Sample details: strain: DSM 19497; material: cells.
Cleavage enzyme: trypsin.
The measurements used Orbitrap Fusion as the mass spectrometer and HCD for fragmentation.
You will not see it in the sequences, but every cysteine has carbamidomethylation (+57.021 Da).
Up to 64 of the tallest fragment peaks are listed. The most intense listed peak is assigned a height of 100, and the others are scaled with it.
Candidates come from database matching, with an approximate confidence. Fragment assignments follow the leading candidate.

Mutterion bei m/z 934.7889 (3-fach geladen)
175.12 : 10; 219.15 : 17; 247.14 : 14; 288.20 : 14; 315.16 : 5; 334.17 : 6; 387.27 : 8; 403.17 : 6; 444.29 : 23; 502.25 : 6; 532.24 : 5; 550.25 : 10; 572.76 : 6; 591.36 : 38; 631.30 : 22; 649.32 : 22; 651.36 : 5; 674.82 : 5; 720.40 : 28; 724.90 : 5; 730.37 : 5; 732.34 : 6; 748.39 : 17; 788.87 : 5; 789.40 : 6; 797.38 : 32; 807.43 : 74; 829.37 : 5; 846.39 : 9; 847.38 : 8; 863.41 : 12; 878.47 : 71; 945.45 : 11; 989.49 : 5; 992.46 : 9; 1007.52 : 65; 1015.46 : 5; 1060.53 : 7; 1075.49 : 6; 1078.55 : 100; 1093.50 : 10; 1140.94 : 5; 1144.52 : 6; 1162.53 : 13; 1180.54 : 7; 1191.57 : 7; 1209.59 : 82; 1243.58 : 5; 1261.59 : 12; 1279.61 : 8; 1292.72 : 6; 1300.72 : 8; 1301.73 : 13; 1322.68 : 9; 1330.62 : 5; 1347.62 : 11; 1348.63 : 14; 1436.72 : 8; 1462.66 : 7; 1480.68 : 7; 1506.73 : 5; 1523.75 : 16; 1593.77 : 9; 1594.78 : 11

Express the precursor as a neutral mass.
2801.345 Da [(m/z − 1.00728) × 3].

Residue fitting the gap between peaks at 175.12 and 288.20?
Gap of 113.08 observed, consistent with residue mass 113.08 for leucine or isoleucine (L/I).

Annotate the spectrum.
1078.55 -> y10, 1209.59 -> y11, 807.43 -> y7, 878.47 -> y8, 1007.52 -> y9, 591.36 -> y5, 720.40 -> y6, 444.29 -> y4, 631.30 -> b6-H2O, 649.32 -> b6, 219.15 -> a2, 748.39 -> b7, 1523.75 -> y14, 1348.63 -> b13-H2O, 247.14 -> b2, 288.20 -> y2, 1162.53 -> b11-H2O, 863.41 -> b8, 1261.59 -> b12-H2O, 1594.78 -> b15 13C, 175.12 -> y1, 550.25 -> b5, 1093.50 -> b10, 992.46 -> b9, 1593.77 -> b15, 1322.68 -> y12, 1279.61 -> b12, 1436.72 -> y13, 387.27 -> y3, 1060.53 -> y10-H2O, 1180.54 -> b11, 1462.66 -> b14-H2O, 1191.57 -> y11-H2O, 1480.68 -> b14, 1075.49 -> b10-H2O, 334.17 -> b3, 532.24 -> b5-H2O, 730.37 -> b7-H2O, 315.16 -> internal SNL, 1506.73 -> y14-NH3

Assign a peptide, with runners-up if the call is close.
FVSTDVVDETSVSNLMAEASEFGVIR
Probability correct: 99%

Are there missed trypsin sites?
No site was missed.

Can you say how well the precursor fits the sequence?
From the calculated m/z, 934.7883, an error of +0.7 ppm follows.

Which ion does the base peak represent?
The peak at m/z 1078.55 belongs to y10, i.e. the last 10 residues (AEASEFGVIR), charge 1+.